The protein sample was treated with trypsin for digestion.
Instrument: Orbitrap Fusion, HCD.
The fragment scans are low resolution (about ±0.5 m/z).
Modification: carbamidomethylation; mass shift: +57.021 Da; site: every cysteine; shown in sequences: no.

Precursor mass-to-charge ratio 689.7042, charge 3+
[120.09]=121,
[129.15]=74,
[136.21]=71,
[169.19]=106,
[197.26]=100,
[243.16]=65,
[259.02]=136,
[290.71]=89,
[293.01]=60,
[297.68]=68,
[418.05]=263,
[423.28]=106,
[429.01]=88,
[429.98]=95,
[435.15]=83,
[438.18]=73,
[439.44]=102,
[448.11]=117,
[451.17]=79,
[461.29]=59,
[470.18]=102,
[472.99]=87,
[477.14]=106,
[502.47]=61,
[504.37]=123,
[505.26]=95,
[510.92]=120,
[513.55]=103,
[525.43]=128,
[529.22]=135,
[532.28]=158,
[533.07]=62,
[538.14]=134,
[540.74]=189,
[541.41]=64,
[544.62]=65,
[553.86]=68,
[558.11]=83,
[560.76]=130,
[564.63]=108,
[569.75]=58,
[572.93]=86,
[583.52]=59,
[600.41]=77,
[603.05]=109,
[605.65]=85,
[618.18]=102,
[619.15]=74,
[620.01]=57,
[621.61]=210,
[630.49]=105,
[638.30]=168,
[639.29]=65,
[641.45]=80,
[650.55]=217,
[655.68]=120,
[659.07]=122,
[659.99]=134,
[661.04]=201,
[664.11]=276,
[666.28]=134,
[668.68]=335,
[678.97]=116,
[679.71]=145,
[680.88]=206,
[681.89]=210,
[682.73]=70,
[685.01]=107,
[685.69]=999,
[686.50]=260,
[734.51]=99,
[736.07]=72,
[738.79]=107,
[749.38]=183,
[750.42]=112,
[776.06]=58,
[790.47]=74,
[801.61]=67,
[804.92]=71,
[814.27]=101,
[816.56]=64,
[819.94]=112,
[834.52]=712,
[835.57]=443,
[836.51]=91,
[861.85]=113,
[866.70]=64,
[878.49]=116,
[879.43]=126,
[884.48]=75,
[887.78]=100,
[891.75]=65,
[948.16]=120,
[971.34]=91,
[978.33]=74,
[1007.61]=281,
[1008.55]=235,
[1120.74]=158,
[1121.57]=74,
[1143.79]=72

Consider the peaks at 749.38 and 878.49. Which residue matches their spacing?
gap=129.11; residue=glutamate (E); residue mass=129.04

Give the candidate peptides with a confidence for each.
RMFSQVEELLPVISFGSK
Certainty: very high
Also possible: none in contention

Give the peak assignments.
[(438.18, "y4"), (525.43, "y5 +S"), (638.30, "y6 +I"), (834.52, "y8 +PV"), (659.99, "y12 2+"), (435.15, "b3 +RMF"), (650.55, "b5 +SQ"), (749.38, "b6 +V"), (878.49, "b7 +E"), (1007.61, "b8 +E"), (1120.74, "b9 +L"), (560.76, "b9 2+"), (666.28, "b11 2+ +LP"), (816.56, "y8-H2O"), (504.37, "b4-H2O or b8 2+"), (120.09, "immonium F"), (639.29, "y6 13C"), (750.42, "b6 13C"), (835.57, "y8 13C"), (1121.57, "b9 13C")]

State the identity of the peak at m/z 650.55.
The ion at m/z 650.55 is b5, corresponding to the first 5 residues (RMFSQ), charge 1+.

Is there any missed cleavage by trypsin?
Yes: after R1 (1 in all).

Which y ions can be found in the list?
y4, y5, y6, y8 and y12.

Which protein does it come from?
PrkA family serine protein kinase (BK022_07615, A0A1S1P685), residues 593 to 610.